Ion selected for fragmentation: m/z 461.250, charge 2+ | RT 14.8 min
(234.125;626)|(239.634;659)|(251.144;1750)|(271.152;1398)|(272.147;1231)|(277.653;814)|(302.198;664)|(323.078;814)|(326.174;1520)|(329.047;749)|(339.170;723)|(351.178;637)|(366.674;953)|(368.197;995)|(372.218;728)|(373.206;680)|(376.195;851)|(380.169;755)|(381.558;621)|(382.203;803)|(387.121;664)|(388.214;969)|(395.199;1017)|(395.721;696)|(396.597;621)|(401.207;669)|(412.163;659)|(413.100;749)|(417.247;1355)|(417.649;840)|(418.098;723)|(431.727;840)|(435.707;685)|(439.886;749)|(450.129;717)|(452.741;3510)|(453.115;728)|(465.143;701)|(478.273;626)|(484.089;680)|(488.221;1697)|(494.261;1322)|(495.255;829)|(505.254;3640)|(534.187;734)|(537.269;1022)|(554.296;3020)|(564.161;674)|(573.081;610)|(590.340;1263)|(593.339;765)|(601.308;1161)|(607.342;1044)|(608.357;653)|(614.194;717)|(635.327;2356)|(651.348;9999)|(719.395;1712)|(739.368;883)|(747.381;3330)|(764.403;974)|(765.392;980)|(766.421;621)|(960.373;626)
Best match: NRPHLER
Chance of being right: 0.80
Neutral mass: 920.485 Da
Matched peaks:
m/z 271.152: b2
m/z 277.653: y4²⁺
m/z 326.174: y5²⁺
m/z 351.178: b3-NH3
m/z 368.197: b3
m/z 395.721: y6-NH3²⁺
m/z 417.247: y3
m/z 452.741: precursor-NH3²⁺
m/z 488.221: b4-NH3
m/z 505.254: b4
m/z 537.269: y4-NH3
m/z 554.296: y4
m/z 601.308: b5-NH3
m/z 651.348: y5
m/z 747.381: b6

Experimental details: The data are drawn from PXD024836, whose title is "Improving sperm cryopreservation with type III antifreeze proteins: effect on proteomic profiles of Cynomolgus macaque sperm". Experimental condition: organism: Macaca fascicularis; material: sperm. Proteins were subjected to digestion with trypsin. What were the spectra measured on? timsTOF Pro.